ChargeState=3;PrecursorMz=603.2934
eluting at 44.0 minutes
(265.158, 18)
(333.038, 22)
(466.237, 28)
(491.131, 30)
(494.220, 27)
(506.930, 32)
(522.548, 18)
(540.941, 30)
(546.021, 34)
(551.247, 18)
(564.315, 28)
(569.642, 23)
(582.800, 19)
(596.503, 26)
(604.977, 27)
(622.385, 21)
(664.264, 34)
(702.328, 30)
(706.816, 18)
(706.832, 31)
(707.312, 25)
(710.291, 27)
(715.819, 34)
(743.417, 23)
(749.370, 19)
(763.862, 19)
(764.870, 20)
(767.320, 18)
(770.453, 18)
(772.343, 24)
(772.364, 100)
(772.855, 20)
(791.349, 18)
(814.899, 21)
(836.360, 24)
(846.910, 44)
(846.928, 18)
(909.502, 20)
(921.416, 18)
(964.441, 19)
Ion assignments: 772.36 b13^2, 715.82 b12^2, 706.83 y12-NH3^2, 494.22 b4, 710.29 b6, 707.31 b12-NH3^2, 763.86 b13-NH3^2, 706.82 b12-H2O^2, 265.16 y2, 767.32 b7
Peptide: YSKDSEGSWFRSLFV (0.90)
Mods: none
Bonds covered: 5 of 14
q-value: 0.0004
From protein: Protein NipSnap homolog 1 (Nipsnap1, O55125)
Organism: Mus musculus
Order taken from the database: Y1-D4, S5-E6, S8-S12, F14-V15

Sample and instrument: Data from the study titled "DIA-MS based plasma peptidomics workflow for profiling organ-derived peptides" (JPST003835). The biological source of the sample is Mus musculus. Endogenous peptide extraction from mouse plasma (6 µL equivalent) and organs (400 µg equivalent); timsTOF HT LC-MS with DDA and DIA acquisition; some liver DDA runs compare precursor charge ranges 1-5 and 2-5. Experimental condition: material: liver; extract: endogenous peptide extract. Note that the peptides were measured with no protease digestion. Spectra were acquired on timsTOF HT.